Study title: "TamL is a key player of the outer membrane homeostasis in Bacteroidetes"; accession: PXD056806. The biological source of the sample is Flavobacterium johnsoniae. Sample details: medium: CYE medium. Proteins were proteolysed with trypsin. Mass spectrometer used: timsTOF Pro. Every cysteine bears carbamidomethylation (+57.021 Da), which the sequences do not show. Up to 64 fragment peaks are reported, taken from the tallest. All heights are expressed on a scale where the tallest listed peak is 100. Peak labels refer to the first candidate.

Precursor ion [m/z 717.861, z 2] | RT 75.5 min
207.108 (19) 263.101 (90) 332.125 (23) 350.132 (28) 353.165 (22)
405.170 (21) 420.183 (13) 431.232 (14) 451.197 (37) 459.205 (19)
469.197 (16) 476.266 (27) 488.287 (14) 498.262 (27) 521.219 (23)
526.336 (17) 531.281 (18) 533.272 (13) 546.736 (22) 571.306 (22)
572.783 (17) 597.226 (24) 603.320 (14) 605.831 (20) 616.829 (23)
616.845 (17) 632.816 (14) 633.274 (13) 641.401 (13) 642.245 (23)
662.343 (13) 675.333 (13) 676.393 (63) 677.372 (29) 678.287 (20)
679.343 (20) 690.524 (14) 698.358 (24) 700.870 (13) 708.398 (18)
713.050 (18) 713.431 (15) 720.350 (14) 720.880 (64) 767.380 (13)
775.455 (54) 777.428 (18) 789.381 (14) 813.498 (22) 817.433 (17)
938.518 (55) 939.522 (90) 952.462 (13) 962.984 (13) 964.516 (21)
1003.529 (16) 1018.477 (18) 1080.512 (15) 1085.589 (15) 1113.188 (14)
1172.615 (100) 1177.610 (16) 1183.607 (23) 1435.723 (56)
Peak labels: 476.266 -> y4, 676.393 -> y6, 775.455 -> y7, 938.518 -> y8, 1085.589 -> y9, 1172.615 -> y10, 263.101 -> b2, 350.132 -> b3, 332.125 -> b3-18, 642.245 -> b5-18
Potential peptides:
1. FDSFYVSLLSEK (firm)
Modified residues: none
Molecular formula: C68H99N13O21
Monoisotopic mass: 1433.7078 Da
Matched intensity: 30%
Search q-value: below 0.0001
Measured neutral mass: 1433.707 Da